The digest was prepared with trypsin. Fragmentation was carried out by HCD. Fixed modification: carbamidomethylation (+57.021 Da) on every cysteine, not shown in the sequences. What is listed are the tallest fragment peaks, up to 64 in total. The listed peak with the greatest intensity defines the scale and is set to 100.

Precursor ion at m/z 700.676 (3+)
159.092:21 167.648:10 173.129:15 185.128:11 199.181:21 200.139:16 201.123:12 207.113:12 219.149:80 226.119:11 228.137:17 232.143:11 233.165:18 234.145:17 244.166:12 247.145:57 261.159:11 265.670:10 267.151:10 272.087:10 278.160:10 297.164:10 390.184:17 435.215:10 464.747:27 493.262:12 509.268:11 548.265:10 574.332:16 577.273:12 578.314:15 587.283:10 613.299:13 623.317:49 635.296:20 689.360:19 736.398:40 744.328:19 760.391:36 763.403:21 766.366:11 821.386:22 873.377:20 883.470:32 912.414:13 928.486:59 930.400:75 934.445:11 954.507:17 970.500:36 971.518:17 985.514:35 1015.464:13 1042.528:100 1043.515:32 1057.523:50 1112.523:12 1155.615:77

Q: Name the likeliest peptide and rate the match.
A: VSHTSTMEGISSFINQFSK (0.99)

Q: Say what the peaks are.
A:
y2 234.145
y4 509.268
b6 613.299
y5 623.317
y6 736.398
b7 744.328
b8 873.377
y7 883.470
b9 930.400
y8 970.500
y9 1057.523
b11-H2O 1112.523
Probably mixed in: FVLGGPAADAGLTGR/2 at m/z 701.38, with y2 232.143, b2 247.145, y6 574.332, y7 689.360, y8 760.391, y10 928.486, y12 1042.528, y13 1155.615